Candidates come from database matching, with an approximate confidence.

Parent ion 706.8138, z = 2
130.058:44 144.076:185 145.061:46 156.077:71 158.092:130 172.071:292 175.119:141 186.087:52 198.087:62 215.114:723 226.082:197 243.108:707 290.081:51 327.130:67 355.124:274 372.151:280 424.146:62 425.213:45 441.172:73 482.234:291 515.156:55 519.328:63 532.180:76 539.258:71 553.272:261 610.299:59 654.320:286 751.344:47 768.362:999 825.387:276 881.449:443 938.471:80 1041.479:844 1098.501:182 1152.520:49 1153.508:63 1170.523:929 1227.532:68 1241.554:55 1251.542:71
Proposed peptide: (cam)-NAEC(cam)INTAGSYR
Assignment confidence: 70%
Alternative assignments: other, 30%
Precursor neutral mass: 1411.613 Da
Peak labels:
130.058 44 ?
144.076 185 a1
145.061 46 int GS
156.077 71 ?
158.092 130 y1-NH3
172.071 292 b1
175.119 141 y1
186.087 52 ?
198.087 62 ?
215.114 723 a2
226.082 197 b2-NH3
243.108 707 b2
290.081 51 int EC(cam)
327.130 67 ?
355.124 274 b3-NH3
372.151 280 b3
424.146 62 ?
425.213 45 y3
441.172 73 ?
482.234 291 y4
515.156 55 b4-NH3
519.328 63 ?
532.180 76 b4
539.258 71 ?
553.272 261 y5
610.299 59 ?
654.320 286 y6
751.344 47 ?
768.362 999 y7
825.387 276 ?
881.449 443 y8
938.471 80 ?
1041.479 844 y9
1098.501 182 ?
1152.520 49 ?
1153.508 63 ?
1170.523 929 y10
1227.532 68 ?
1241.554 55 y11
1251.542 71 ?

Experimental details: The sample under study is from Homo sapiens. Sample conditions: strain: HEK293T; material: recombinant protein purified from conditioned medium; genotype: POGLUT2 and POGLUT3 double knockout; protein: FBN1 C-terminal fragment. Digestion was done with trypsin. Spectra from Q Exactive, fragmentation method HCD.